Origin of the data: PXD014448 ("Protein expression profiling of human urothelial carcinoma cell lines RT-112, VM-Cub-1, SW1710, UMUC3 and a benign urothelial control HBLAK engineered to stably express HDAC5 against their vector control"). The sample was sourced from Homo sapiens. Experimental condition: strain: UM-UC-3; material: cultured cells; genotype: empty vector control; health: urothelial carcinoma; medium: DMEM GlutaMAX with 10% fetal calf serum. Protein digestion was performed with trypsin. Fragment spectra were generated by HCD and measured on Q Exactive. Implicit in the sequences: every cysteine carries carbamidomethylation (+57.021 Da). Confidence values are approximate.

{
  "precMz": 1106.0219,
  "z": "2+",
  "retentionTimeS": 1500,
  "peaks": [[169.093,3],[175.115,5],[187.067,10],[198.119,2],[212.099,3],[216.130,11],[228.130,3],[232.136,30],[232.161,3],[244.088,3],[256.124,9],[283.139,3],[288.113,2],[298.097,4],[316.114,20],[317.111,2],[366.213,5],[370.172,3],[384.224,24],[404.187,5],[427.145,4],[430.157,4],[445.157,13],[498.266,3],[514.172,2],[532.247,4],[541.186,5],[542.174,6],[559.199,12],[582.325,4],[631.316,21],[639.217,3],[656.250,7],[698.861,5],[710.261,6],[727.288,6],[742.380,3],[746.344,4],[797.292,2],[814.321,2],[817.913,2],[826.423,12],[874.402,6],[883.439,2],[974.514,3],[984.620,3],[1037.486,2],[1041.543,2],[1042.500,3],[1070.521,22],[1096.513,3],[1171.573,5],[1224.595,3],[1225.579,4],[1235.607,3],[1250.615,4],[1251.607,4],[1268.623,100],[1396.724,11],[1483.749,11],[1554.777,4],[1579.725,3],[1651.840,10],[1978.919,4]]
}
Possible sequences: {"[Carbamyl]-SGEENPASKPTPVQDVQGDGR": "85%", "something unlisted": "15%"}
PTMs: carbamylation on the N-terminus; Elemental formula: C89H143N29O37; Precursor error: +4.2 ppm; Explained intensity: 60%; Backbone bonds with an ion: 14 of 20; Protein match: Platelet-activating factor acetylhydrolase IB subunit alpha1 (PAFAH1B3, Q15102); Observed mass: 2210.029 Da
Labelled peaks: NPA internal at 283.139, GEE internal at 316.114, b3 at 317.111, NPAS internal at 370.172, PASK internal at 384.224, y4 at 404.187, GEEN internal at 430.157, y5 at 532.247, PASKPT internal at 582.325, y6 at 631.316, y13++ at 698.861, y14++ at 742.380, y7 at 746.344, y16-NH3++ at 817.913, y16++ at 826.423, y8 at 874.402, y17++ at 883.439, y10 at 1070.521, y11 at 1171.573, y12-H2O at 1250.615, y12-NH3 at 1251.607, y12 at 1268.623, y13 at 1396.724, y14 at 1483.749, y15 at 1554.777, y16 at 1651.840